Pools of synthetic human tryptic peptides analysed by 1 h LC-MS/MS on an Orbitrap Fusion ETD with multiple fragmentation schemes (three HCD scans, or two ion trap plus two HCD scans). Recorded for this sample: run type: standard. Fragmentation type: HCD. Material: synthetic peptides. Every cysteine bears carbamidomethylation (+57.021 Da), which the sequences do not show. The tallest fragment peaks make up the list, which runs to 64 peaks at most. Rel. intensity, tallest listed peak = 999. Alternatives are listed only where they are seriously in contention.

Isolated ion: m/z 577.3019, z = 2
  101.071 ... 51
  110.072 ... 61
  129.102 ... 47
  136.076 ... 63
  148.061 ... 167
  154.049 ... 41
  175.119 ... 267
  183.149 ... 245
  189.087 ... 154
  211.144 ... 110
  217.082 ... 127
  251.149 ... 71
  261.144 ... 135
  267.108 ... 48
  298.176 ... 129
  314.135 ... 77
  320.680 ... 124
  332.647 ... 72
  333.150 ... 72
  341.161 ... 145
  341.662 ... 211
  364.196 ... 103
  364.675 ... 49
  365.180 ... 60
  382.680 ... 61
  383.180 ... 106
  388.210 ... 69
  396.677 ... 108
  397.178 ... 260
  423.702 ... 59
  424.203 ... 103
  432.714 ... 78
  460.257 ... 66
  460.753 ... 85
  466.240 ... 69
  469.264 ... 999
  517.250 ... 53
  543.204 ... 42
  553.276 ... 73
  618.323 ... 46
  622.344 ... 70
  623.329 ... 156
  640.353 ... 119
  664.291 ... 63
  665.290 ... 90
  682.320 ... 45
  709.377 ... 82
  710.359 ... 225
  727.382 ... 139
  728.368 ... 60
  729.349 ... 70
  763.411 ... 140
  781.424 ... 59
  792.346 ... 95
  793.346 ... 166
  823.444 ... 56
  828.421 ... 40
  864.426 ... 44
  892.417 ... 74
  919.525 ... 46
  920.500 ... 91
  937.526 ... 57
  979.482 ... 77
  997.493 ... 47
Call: SEPISPPRDR
Assignment confidence: near certain, 99%
Modifications: none
Formula: C48H80N16O17
Calculated mass: 1152.5887 Da
Mass error: +0.4 ppm
Intensity explained: 52%
Precursor neutral mass: 1152.589 Da
Order taken from the database: S1-E2, P6-D9
Annotated peaks:
- 175.119: y1
- 183.149: int(PI-CO)
- 189.087: a2
- 211.144: int(PI)
- 217.082: b2
- 298.176: int(PIS)
- 314.135: b3
- 320.680: y5 2+
- 364.196: y6 2+
- 460.257: y8-H2O 2+
- 460.753: y8-NH3 2+
- 466.240: int(PPRD)
- 469.264: y8 2+
- 622.344: y5-H2O
- 623.329: y5-NH3
- 640.353: y5
- 709.377: y6-H2O
- 710.359: y6-NH3
- 727.382: y6
- 823.444: y7-NH3
- 920.500: y8-NH3
- 937.526: y8
- 979.482: b9